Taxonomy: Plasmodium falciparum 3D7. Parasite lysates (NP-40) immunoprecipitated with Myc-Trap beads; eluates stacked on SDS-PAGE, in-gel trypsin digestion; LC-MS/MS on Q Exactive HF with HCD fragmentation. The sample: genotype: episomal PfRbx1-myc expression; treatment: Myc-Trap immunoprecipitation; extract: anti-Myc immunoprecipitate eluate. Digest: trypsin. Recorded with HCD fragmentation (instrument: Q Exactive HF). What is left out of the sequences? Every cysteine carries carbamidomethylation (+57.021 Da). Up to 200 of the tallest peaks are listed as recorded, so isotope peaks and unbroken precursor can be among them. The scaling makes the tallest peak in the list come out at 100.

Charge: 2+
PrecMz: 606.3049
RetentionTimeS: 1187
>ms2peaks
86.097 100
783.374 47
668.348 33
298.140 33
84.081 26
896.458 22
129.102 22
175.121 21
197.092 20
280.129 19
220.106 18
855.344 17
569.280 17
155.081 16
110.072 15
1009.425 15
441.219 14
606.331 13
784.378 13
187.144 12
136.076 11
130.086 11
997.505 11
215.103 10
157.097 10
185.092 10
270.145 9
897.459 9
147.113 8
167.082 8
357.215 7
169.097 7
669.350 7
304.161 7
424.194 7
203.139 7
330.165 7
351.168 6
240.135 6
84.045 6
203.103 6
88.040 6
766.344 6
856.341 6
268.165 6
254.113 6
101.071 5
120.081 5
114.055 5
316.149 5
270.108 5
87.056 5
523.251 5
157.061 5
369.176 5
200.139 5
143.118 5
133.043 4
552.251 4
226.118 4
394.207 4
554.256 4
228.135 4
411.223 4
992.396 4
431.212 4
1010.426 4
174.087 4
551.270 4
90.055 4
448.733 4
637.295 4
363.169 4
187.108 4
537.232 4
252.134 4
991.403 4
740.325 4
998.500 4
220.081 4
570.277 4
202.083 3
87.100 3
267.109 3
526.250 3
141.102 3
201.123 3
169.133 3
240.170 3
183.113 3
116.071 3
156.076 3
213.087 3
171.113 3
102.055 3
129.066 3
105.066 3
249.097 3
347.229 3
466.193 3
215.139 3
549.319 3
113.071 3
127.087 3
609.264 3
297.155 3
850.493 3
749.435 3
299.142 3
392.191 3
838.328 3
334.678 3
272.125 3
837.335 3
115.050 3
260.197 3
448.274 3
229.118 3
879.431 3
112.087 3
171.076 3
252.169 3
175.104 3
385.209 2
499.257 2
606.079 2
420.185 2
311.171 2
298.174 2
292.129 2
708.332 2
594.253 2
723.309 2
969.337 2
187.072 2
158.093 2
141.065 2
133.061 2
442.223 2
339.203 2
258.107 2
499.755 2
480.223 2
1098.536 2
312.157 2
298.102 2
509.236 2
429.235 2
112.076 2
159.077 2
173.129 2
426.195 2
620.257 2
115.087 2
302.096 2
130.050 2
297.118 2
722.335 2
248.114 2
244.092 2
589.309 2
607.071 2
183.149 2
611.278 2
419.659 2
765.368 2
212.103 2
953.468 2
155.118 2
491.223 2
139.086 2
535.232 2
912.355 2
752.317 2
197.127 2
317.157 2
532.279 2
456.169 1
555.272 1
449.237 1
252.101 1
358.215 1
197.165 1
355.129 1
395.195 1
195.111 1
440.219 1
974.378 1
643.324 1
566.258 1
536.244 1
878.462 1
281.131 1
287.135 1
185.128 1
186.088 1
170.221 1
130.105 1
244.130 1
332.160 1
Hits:
- [Acetyl]-ATTLDVQHER | near certain
Elemental formula: C50H82N16O19
Theoretical neutral mass: 1210.5942 Da
Matched intensity: 50%
Backbone bonds with an ion: 9 of 9
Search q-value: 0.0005
Protein: 40S ribosomal protein S11, putative (PF3D7_0317600, O77381)
Taxon: Plasmodium falciparum
Neutral mass: 1210.595 Da
Assignments:
ion	m/z
imm L/I	86.097
y6	783.374
y5	668.348
b3-18	298.140
y7	896.458
y1	175.121
b2-18	197.092
y4	569.280
imm H	110.072
y3	441.219
y6 iso1	784.378
int TL-28	187.144
y8	997.505
b2	215.103
int TT-18	185.092
y7 iso1	897.459
y5 iso1	669.350
y2	304.161
y3-17	424.194
int TLD	330.165
imm E-18	84.045
int TT	203.103
imm D	88.040
y6-17	766.344
imm Q	101.071
b1	114.055
b3	316.149
int VQ-28	200.139
y4-17	552.251
int VQ	228.135
b4-18	411.223
int TTLD	431.212
y4-18	551.270
y7^2	448.733
a2	187.108
y8 iso1	998.500
imm L/I iso1	87.100
int HE	267.109
b5-18	526.250
int LD-28	201.123
imm E	102.055
int HE-18	249.097
int TL	215.139
b3-18 iso1	299.142
y6^2	392.191
y5^2	334.678
int LD	229.118
y7-17	879.431
imm R-17	112.087
y8^2	499.257
y1-17	158.093
y3 iso1	442.223
y8^2 iso1	499.755
int DVQH	480.223
int TLD-18	312.157
b4	429.235
y6-18	765.368
int TL-18	197.127
y7^2 iso1	449.237
y7-17^2	440.219
b6	643.324
y2-17	287.135